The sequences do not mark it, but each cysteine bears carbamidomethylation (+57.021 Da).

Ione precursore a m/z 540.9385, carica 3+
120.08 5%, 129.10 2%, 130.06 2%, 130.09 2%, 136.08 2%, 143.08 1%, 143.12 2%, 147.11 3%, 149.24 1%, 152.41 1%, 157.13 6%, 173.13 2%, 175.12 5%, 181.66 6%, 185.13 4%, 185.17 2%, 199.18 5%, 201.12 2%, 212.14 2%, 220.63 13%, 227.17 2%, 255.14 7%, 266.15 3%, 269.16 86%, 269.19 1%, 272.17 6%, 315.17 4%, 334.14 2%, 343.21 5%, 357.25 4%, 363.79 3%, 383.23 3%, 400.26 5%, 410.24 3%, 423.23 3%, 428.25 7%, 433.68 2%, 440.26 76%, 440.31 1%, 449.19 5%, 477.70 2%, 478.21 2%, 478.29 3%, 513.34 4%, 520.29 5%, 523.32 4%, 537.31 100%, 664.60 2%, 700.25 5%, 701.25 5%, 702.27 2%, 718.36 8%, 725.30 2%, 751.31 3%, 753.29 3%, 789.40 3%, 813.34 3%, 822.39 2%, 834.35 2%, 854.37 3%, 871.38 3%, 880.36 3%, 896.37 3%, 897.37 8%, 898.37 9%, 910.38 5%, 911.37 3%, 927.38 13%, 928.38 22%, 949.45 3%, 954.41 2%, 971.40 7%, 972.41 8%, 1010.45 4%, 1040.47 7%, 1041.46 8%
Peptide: LLGSFELTGIPPAPR + an iron(III) ion in place of three protons (+52.911 Da) (site open) (90%)
Source protein: Chaperone protein DnaK (dnaK, P9WMJ9)
Residues: 427-441
Measured neutral mass: 1619.794 Da
Ions assigned: 120.08 = immonium F; 175.12 = y1; 199.18 = a2; 220.63 = y4(2+); 227.17 = b2; 255.14 = y2-NH3; 266.15 = int(PPA); 269.16 = y5(2+); 272.17 = y2; 343.21 = y3; 423.23 = y4-NH3; 440.26 = y4; 520.29 = y5-NH3; 537.31 = y5; 700.25 = b6; 813.34 = b7; 896.37 = b8-H2O; 971.40 = b9; 972.41 = b9 13C

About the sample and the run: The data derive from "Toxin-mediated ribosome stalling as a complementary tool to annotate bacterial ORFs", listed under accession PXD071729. The sample comes from Mycobacterium tuberculosis H37Rv. Proteins were proteolysed with trypsin. What were the spectra measured on? Orbitrap Eclipse.